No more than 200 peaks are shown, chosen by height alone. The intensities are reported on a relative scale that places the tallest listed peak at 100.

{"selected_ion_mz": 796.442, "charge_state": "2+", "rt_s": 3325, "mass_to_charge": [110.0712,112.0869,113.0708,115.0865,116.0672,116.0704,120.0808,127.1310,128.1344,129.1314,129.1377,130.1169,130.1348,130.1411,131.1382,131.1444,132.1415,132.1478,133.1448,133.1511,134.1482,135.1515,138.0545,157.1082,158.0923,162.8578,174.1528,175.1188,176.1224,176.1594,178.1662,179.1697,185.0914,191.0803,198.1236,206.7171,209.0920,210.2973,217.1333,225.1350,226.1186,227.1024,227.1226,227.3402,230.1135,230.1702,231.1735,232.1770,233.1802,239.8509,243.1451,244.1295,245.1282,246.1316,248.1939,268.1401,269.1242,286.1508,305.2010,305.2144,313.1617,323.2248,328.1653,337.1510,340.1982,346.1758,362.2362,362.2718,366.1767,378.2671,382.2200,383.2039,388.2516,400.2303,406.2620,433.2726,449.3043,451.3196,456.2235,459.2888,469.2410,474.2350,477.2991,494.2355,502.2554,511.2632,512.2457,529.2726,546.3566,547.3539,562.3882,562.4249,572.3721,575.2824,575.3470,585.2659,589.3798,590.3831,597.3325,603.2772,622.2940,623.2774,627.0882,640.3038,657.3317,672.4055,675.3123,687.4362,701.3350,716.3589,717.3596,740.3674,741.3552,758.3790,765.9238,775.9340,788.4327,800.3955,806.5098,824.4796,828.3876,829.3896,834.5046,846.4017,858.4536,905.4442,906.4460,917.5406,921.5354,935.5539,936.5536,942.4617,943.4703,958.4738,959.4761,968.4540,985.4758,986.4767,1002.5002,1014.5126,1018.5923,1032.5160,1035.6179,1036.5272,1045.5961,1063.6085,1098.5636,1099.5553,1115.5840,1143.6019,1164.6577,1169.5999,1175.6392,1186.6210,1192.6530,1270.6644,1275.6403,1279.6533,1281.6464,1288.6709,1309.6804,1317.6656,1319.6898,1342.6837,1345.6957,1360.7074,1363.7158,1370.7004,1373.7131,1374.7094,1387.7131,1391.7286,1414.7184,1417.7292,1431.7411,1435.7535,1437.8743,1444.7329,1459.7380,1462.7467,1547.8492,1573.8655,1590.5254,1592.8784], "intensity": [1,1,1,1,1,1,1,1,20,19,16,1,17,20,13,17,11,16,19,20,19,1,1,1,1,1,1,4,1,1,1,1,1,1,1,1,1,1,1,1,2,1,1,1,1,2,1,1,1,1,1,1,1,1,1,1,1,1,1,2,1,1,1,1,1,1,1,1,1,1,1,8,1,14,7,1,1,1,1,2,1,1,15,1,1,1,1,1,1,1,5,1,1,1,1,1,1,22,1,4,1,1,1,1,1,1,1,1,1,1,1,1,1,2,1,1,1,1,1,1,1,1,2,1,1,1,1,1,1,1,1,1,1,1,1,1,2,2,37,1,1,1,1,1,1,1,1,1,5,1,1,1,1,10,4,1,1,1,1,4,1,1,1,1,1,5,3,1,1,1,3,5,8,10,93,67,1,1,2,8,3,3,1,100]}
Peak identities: y1 +R = 175.1188 | y3 +PQ = 400.2303 | y4 +E = 529.2726 | y5 +Q = 657.3317 | y6 +T = 758.3790 | y7 +F = 905.4442 | y8 +P = 1002.5002 | y9 +I = 1115.5840 | y10 +A = 1186.6210 | b1 +[+304.2071]-T = 406.2620 | b2 +A = 477.2991 | b3 +I = 590.3831 | b4 +P = 687.4362 | b5 +F = 834.5046 | b6 +T = 935.5539 | b7 +Q = 1063.6085 | b8 +E = 1192.6530 | y1-H2O = 157.1082 | y1-NH3 = 158.0923 | y2-NH3 = 286.1508 | y3-H2O = 382.2200 | y3-NH3 = 383.2039 | y4-H2O = 511.2632 | y4-NH3 = 512.2457 | y5-NH3 = 640.3038 | y6-H2O = 740.3674 | y6-NH3 = 741.3552 | y8-NH3 = 985.4758 | y9-NH3 = 1098.5636 | y10-NH3 = 1169.5999 | b2-H2O = 459.2888 | b3-H2O = 572.3721 | b6-H2O = 917.5406 | b7-H2O = 1045.5961 | a1 = 378.2671 | a2 = 449.3043 | a3 = 562.3882 | a5 = 806.5098 | a7 = 1035.6179 | a8 = 1164.6577 | internal PFT-H2O = 328.1653 | internal PFT = 346.1758 | internal PFTQ = 474.2350 | internal PFTQE = 603.2772 | imm. R-NH3 = 112.0869 | imm. F = 120.0808 | intact tag = 305.2144 | reporter ion = 127.1310 | reporter ion = 128.1344 | reporter ion = 129.1314 | reporter ion = 129.1377 | reporter ion = 130.1348 | reporter ion = 130.1411 | reporter ion = 131.1382 | reporter ion = 131.1444 | reporter ion = 132.1415 | reporter ion = 132.1478 | reporter ion = 133.1448 | reporter ion = 133.1511 | reporter ion = 134.1482 | reporter ion = 135.1515 | y1+i = 176.1224
Call: [+304.2071]-TAIPFTQEPQR (prob. 99%)
Chemical formula: C65[13C]7H115N17[15N]2O21 | Theoretical neutral mass: 1590.8690 Da | Share of listed intensity explained: 51% | Backbone bonds with an ion: 9 of 10 | Source protein: Cytoplasmic FMR1-interacting protein (Cyfip2, A0A0G2JT63) | Residues: 891-901 | Protein's organism: Rattus norvegicus

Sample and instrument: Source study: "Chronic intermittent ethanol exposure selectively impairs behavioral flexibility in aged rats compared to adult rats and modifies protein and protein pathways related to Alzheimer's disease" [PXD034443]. Derived from Rattus norvegicus. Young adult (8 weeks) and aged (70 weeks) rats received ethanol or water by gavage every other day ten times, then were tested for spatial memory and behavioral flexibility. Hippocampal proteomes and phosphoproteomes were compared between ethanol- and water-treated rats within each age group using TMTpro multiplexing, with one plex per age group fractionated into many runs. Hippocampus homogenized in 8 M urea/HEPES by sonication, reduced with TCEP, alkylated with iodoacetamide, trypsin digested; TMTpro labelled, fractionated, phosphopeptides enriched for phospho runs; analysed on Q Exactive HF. Enzyme: trypsin. Instrument used: Q Exactive HF.